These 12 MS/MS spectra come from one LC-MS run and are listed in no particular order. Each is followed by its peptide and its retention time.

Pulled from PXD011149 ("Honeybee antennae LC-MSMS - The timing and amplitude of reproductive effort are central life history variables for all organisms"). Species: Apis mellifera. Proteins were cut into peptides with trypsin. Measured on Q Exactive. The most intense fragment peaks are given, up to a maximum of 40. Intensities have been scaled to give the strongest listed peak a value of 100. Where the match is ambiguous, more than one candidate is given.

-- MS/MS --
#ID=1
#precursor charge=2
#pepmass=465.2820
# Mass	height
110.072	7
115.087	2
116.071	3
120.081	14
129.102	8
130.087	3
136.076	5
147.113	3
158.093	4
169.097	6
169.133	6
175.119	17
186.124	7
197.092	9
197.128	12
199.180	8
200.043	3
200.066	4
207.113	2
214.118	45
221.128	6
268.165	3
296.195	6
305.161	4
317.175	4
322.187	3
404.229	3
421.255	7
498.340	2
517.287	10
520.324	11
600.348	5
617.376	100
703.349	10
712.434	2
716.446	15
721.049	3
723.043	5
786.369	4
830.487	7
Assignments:
175.119 y1 +R
322.187 y2 +F
421.255 y3 +V
520.324 y4 +V
617.376 y5 +P
716.446 y6 +V
830.487 y7 +N
214.118 b2 +VN
158.093 y1-NH3
305.161 y2-NH3
404.229 y3-NH3
600.348 y5-NH3
197.092 b2-NH3
186.124 a2
169.133 internal VP-CO
197.128 internal VP
296.195 internal VPV
120.081 F immonium
Leading candidate: VNVPVVFR 0.99
Eluted at 37.5 min

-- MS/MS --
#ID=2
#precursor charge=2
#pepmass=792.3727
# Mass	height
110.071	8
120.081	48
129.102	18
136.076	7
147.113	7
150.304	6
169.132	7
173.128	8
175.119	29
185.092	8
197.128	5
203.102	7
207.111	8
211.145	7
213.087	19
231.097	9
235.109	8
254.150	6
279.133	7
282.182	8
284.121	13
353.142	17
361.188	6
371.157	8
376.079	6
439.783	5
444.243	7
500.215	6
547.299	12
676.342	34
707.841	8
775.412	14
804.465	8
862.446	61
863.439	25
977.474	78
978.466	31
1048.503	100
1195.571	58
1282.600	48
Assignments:
175.119 y1 +R
547.299 y4 +QLM
676.342 y5 +E
775.412 y6 +V
862.446 y7 +S
977.474 y8 +D
1048.503 y9 +A
1195.571 y10 +F
1282.600 y11 +S
231.097 b2 +ET
213.087 b2-H2O
284.121 b3-H2O
371.157 b4-H2O
203.102 a2
207.111 internal SF-CO
235.109 internal SF
120.081 F immonium
Leading candidate: ETASFADSVEQLMR 0.99
Eluted at 79.0 min

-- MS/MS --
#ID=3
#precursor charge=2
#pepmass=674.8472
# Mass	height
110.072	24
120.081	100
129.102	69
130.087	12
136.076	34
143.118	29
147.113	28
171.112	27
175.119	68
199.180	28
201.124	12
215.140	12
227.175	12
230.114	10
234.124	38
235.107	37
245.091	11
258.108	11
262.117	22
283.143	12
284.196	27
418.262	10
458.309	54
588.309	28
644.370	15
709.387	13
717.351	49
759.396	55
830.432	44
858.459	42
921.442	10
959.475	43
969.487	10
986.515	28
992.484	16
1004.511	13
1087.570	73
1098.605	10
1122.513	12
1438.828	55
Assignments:
175.119 y1 +R
458.309 y4 +LGL
644.370 y6 +AD
759.396 y7 +D
858.459 y8 +V
986.515 y9 +Q
1087.570 y10 +T
262.117 b2 +NF
969.487 y9-NH3
245.091 b2-NH3
234.124 a2
143.118 internal LG-CO
171.112 internal LG
230.114 internal TQ
284.196 internal LGL
120.081 F immonium
Leading candidate: NFTQVDADLGLR 0.99
Eluted at 51.6 min

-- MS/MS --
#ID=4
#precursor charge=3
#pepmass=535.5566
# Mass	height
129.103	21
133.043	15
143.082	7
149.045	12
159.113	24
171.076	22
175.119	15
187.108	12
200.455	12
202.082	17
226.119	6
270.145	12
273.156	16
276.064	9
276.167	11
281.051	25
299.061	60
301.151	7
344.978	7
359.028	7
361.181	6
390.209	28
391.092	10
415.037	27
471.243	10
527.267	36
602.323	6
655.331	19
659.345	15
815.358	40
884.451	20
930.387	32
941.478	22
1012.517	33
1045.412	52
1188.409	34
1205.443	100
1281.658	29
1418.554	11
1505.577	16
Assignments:
175.119 y1 +R
276.167 y2 +T
390.209 y3 +N
527.267 y4 +H
655.331 y5 +Q
815.358 y6 +C[+57.0215]
930.387 y7 +D
1045.412 y8 +D
1205.443 y9 +C[+57.0215]
1418.554 y12 +GGV
1505.577 y13 +S
187.108 b2 +VS
301.151 b4 +GG
1188.409 y9-NH3
226.119 b3-H2O
159.113 a2
273.156 a4
202.082 internal SGG
276.064 internal C[+57.0215]D
391.092 internal C[+57.0215]DD
133.043 C(cam) immonium
Leading candidate: VSGGVC[+57.0215]DDC[+57.0215]QHNTR 0.99
Eluted at 8.4 min

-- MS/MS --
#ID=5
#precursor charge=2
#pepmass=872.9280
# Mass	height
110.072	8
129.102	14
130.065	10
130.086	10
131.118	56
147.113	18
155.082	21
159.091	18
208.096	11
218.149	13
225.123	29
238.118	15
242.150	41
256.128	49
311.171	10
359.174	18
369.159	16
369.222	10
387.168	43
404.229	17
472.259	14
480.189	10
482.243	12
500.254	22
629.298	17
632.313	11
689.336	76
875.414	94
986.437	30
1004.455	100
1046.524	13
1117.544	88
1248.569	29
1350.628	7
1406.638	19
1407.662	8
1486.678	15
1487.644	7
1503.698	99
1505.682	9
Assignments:
147.113 y1 +K
218.149 y2 +A
404.229 y3 +W
632.313 y5 +NN
689.336 y6 +G
875.414 y7 +W
1004.455 y8 +E
1117.544 y9 +I
1248.569 y10 +M
1406.638 y12 +GT
1503.698 y13 +P
242.150 b2 +LQ
129.102 y1-H2O
130.086 y1-NH3
986.437 y8-H2O
1486.678 y13-NH3
225.123 b2-NH3
155.082 internal PG
238.118 internal PGT-H2O
256.128 internal PGT
387.168 internal PGTM
500.254 internal PGTMI
629.298 internal PGTMIE
159.091 W immonium
Leading candidate: LQPGTMIEWGNNWAK 0.99
Eluted at 71.4 min

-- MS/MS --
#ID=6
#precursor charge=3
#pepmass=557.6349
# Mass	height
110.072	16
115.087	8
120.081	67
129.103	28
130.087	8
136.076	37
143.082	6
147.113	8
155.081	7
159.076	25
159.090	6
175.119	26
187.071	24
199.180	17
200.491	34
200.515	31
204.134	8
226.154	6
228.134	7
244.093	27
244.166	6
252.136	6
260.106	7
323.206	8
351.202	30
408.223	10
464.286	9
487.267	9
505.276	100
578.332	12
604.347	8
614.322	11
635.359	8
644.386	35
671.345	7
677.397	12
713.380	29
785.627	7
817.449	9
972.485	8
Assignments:
147.113 y1 +K
204.134 y2 +G
351.202 y3 +F
408.223 y4 +G
505.276 y5 +P
604.347 y6 +V
817.449 y8 +NV
187.071 b2 +DA
244.093 b3 +G
129.103 y1-H2O
130.087 y1-NH3
159.076 a2
155.081 internal PG
228.134 internal IN
252.136 internal PPG
464.286 internal PPGVI
578.332 internal PPGVIN
120.081 F immonium
Leading candidate: DAGFPPGVINVVPGFGK 0.99
Eluted at 88.0 min

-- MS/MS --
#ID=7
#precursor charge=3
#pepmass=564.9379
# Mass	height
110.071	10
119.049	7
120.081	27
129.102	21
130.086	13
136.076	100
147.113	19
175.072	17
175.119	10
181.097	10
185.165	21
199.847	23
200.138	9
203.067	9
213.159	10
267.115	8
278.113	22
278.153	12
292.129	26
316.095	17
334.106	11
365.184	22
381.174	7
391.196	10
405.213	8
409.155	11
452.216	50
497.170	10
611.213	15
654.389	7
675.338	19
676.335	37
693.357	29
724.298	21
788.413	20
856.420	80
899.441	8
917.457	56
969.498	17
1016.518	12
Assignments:
147.113 y1 +K
278.153 y2 +M
365.184 y3 +S
452.216 y4 +S
693.357 y6 +QL
856.420 y7 +Y
969.498 y8 +L
203.067 b2 +DS
334.106 b3 +M
497.170 b4 +Y
611.213 b5 +N
724.298 b6 +I
129.102 y1-H2O
130.086 y1-NH3
676.335 y6-NH3
316.095 b3-H2O
175.072 a2
278.113 internal YN
292.129 internal YQ
391.196 internal YNI
405.213 internal LYQ
409.155 internal MYN
136.076 Y immonium
Leading candidate: DSMYNILYQLSSMK 0.99
Eluted at 105.7 min

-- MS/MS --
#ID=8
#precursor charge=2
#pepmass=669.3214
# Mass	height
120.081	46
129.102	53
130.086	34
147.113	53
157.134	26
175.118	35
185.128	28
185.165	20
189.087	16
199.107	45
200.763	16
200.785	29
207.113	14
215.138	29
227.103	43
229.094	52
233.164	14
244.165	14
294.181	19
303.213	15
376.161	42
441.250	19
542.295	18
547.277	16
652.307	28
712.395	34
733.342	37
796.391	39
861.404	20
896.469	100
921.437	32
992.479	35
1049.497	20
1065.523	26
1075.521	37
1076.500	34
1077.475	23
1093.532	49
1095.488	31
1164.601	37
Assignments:
147.113 y1 +K
303.213 y2 +R
547.277 y4 +ED
733.342 y6 +AD
861.404 y7 +Q
1095.488 y9 +SF
129.102 y1-H2O
130.086 y1-NH3
1077.475 y9-H2O
215.138 a2
120.081 F immonium
Leading candidate: ELSFQADEDRK 0.99
Eluted at 17.2 min

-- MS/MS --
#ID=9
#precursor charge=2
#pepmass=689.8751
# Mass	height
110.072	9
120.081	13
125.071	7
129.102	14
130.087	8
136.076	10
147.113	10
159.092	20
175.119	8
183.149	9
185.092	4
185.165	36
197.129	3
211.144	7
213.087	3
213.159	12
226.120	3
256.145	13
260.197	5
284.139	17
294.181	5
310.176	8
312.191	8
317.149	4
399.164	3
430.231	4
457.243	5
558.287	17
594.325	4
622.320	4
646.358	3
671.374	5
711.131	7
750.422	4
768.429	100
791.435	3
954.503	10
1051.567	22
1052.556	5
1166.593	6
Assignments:
147.113 y1 +K
310.176 y2 +Y
457.243 y3 +F
558.287 y4 +T
671.374 y5 +L
768.429 y6 +P
954.503 y7 +W
1051.567 y8 +P
1166.593 y9 +D
213.159 b2 +IV
129.102 y1-H2O
130.087 y1-NH3
750.422 y6-H2O
185.165 a2
183.149 internal PL-CO
185.092 internal DP-CO
211.144 internal PL
213.087 internal DP
256.145 internal PW-CO
284.139 internal PW
294.181 internal PLT-H2O
312.191 internal PLT
399.164 internal DPW
622.320 internal PLTFY
120.081 F immonium
136.076 Y immonium
159.092 W immonium
Leading candidate: IVDPWPLTFYK 0.99
Eluted at 84.2 min

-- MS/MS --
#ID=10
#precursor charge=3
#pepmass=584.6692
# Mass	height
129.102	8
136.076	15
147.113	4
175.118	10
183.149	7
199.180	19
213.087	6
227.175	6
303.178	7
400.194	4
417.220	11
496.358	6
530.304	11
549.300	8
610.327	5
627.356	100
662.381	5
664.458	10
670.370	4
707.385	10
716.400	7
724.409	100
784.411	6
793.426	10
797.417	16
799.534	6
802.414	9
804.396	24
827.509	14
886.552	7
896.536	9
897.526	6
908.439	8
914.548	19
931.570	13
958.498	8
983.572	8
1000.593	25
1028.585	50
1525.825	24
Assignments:
175.118 y1 +R
303.178 y3 +GA
417.220 y4 +N
530.304 y5 +I
627.356 y6 +P
724.409 y7 +P
1525.825 y14
227.175 b2 +II
496.358 b4 +IR
827.509 b7 +PAY
914.548 b8 +S
1028.585 b9 +N
400.194 y4-NH3
610.327 y6-NH3
707.385 y7-NH3
896.536 b8-H2O
897.526 b8-NH3
716.400 b13-H2O++
199.180 a2
886.552 a8
1000.593 a9
136.076 Y immonium
Leading candidate: IIIRPAYSNPPINGAR 0.99
Eluted at 33.7 min

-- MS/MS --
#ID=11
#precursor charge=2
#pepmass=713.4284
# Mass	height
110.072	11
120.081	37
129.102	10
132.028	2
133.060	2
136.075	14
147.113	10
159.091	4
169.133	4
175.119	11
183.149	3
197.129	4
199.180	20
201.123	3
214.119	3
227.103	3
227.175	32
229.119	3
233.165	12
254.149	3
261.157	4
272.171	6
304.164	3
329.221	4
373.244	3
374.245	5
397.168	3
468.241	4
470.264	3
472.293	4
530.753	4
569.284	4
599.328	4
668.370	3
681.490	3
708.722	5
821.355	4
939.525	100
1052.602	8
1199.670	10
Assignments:
175.119 y1 +R
272.171 y2 +P
472.293 y4 +TV
939.525 y8
470.264 y8++
1052.602 y9 +L
1199.670 y10 +F
227.175 b2 +IL
374.245 b3 +F
199.180 a2
169.133 internal VP-CO
197.129 internal VP
201.123 internal TV
227.103 internal PE
233.165 internal LF-CO
261.157 internal LF
468.241 internal LPEQ
120.081 F immonium
Leading candidate: ILFLPEQITVPR 0.99
Eluted at 80.0 min

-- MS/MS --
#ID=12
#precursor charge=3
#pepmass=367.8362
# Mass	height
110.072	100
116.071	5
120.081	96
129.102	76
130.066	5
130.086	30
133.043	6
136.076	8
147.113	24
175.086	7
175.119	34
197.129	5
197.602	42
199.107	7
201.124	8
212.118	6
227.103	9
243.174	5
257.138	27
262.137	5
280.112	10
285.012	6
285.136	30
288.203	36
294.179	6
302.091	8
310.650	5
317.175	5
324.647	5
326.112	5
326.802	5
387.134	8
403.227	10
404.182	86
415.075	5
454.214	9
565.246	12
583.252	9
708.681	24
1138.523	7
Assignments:
147.113 y1 +K
294.179 y2 +F
454.214 y3 +C[+57.0215]
583.252 y4 +E
285.136 b2 +HF
324.647 b5++ +HPE
129.102 y1-H2O
130.086 y1-NH3
565.246 y4-H2O
404.182 b3-H2O
257.138 a2
199.107 internal PE-CO
227.103 internal PE
387.134 internal PEC[+57.0215]
110.072 H immonium
120.081 F immonium
133.043 C(cam) immonium
Leading candidate: HFHPEC[+57.0215]FK 0.99
Eluted at 41.4 min